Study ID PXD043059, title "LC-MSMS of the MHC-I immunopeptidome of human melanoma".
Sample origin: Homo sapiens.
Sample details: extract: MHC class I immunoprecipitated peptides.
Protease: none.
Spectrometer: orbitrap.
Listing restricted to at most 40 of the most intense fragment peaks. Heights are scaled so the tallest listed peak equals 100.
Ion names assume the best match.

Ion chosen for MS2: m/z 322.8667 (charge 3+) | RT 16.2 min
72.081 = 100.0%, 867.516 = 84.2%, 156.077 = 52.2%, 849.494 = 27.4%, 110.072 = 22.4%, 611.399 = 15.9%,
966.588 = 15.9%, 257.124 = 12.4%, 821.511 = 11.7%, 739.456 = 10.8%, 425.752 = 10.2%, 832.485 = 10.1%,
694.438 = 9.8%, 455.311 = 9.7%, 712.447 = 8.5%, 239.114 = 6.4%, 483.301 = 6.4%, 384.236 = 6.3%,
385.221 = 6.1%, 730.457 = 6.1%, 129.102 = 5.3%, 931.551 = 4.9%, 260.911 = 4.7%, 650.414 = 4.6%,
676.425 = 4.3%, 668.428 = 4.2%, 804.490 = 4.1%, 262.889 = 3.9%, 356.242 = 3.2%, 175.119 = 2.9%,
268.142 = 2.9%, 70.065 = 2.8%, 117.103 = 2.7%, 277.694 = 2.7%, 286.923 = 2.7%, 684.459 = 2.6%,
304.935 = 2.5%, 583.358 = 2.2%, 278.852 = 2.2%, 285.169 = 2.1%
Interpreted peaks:
156.077 → y1
257.124 → y2
385.221 → y3
583.358 → y5
739.456 → y6
867.516 → y7
384.236 → b3
483.301 → b4
239.114 → y2-H2O
425.752 → y7-NH3²⁺
356.242 → a3
455.311 → a4
966.588 → precursor
285.169 → internal QR
72.081 → imm V
110.072 → imm H
ID: VQRVVKTH (0.99)
Formula: C42H75N15O11 | Monoisotopic mass: 965.5770 Da | Precursor mass error: +1.3 ppm | Backbone bonds with an ion: 7 of 7 | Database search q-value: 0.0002 | Measured neutral mass: 965.578 Da | Residues whose order the peaks leave open: none